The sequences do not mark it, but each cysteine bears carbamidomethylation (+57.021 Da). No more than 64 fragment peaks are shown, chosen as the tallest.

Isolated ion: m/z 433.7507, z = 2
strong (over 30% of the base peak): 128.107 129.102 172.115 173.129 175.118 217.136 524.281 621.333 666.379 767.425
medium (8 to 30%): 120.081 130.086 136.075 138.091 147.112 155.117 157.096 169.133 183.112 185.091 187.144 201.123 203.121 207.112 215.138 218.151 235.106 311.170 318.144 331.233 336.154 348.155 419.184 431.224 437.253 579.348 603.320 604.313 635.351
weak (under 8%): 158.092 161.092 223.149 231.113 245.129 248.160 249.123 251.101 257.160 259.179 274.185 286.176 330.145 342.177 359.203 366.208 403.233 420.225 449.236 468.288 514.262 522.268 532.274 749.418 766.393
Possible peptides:
- VTSFTLAK: 99%
Mods: none
Calculated mass: 865.4909 Da
Error: -4.7 ppm
Matched intensity: 33%
Bonds covered: 6 of 7
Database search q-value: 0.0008
Protein match: Putative phospholipase B-like 2 (Plbd2, Q3TCN2)
Organism: Mus musculus
Residues whose order the peaks leave open: F4-T5
Interpreted peaks:
120.081 imm(F)
129.102 y1-H2O
130.086 y1-NH3
147.112 y1
173.129 a2
183.112 b2-H2O
201.123 b2
218.151 y2
286.176 int TLA
318.144 int TSF-H2O
331.233 y3
336.154 int TSF
449.236 int SFTL
579.348 y5
666.379 y6
749.418 y7-H2O
767.425 y7

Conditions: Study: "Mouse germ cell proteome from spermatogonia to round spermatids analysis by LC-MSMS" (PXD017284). The origin of the sample is Mus musculus. The proteins underwent trypsin digestion. The mass spectrometer used was Q Exactive HF, with HCD as the fragmentation method.